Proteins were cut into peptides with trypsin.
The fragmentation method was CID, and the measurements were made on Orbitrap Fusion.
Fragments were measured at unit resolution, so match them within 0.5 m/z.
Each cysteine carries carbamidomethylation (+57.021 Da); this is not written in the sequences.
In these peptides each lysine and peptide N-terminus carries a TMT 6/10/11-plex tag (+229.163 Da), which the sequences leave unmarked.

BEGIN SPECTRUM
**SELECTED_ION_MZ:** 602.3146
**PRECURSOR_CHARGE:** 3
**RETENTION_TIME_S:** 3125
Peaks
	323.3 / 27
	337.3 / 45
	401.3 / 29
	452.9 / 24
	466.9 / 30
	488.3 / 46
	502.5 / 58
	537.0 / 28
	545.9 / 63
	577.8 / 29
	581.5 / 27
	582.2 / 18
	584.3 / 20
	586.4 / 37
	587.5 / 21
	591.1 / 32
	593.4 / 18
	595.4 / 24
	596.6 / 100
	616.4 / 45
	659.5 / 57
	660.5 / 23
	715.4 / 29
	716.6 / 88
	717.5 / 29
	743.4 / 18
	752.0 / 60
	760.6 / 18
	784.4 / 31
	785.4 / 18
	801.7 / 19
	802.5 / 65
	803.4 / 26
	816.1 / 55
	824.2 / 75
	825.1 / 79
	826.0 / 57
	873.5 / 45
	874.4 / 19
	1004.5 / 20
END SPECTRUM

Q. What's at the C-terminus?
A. R (arginine).

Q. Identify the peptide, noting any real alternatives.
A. SRAEQMASVQNAQR
Assignment confidence: firm, 99%

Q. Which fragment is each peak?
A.
337.3	b4++
401.3	b5++
466.9	b6++
488.3	y4+
502.5	b7++
537.0	b8-H2O++
545.9	b8++
586.4	b9-H2O++
595.4	b9++
596.6	precursor-H2O+++
616.4	y5+
659.5	b10++
715.4	y6+
716.6	b11++
752.0	b12++
802.5	y7+
803.4	y7+ 13C
816.1	b13++
873.5	y8+
874.4	y8+ 13C
1004.5	y9+

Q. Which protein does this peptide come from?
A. Tight junction protein 2 (TJP2, Q9UDY2), residues 663 to 676.